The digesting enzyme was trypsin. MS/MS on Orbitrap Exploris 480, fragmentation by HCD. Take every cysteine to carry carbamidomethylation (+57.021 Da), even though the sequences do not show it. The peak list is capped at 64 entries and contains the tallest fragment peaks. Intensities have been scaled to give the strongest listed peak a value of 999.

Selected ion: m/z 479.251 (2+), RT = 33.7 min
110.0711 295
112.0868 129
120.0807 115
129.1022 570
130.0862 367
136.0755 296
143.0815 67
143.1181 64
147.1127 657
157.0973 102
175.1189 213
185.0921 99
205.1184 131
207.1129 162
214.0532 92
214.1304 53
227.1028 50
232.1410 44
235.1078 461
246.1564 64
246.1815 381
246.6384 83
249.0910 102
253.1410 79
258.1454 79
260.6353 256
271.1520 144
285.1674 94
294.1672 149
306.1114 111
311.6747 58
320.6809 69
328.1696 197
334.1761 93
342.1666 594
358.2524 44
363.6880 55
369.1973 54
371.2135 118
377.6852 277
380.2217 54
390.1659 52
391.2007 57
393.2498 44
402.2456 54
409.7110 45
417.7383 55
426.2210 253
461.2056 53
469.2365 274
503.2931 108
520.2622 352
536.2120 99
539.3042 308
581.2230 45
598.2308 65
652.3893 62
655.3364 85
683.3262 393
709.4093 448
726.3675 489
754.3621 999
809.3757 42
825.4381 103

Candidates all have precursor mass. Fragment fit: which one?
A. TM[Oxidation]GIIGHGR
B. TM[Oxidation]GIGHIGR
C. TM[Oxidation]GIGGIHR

TM[Oxidation]GIIGHGR, listed as A. A count of matched b and y ions gives 11 for A, 9 for B and 6 for C.

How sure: almost certain, 99%
Peak annotations:
* 175.1189 = y1
* 232.1410 = y2
* 369.1973 = y3
* 426.2210 = y4
* 539.3042 = y5
* 652.3893 = y6
* 709.4093 = y7
* 249.0910 = b2
* 306.1114 = b3
* 726.3675 = b7
* 363.6880 = b7++
* 214.1304 = y2-H2O
* 185.0921 = b2-CH4SO
* 110.0711 = immonium H
* 112.0868 = immonium R-NH3